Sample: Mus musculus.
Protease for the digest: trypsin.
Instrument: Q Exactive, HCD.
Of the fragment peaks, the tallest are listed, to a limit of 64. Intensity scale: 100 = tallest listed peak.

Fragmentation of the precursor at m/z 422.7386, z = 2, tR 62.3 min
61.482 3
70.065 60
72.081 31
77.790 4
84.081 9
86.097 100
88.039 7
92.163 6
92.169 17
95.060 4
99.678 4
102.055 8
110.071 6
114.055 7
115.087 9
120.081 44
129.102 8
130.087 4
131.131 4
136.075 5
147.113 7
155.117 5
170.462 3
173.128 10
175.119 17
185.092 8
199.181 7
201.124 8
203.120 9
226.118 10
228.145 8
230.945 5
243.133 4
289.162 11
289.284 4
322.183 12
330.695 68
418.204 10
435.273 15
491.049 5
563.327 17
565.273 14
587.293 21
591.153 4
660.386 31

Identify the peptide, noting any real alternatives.
1. [+42.0106]-AAPQLFR: 99%

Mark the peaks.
[(70.065, "P immonium"), (86.097, "L/I immonium"), (114.055, "b1"), (120.081, "F immonium"), (175.119, "y1"), (185.092, "b2"), (226.118, "int PQ"), (322.183, "y2"), (330.695, "y5 2+"), (435.273, "y3"), (563.327, "y4"), (660.386, "y5")]

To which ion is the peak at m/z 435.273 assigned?
m/z 435.273 is assigned as y3, that is, the last 3 residues (LFR), charge 1+.

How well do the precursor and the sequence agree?
Compared with the calculated m/z (422.7374), the error amounts to +2.8 ppm.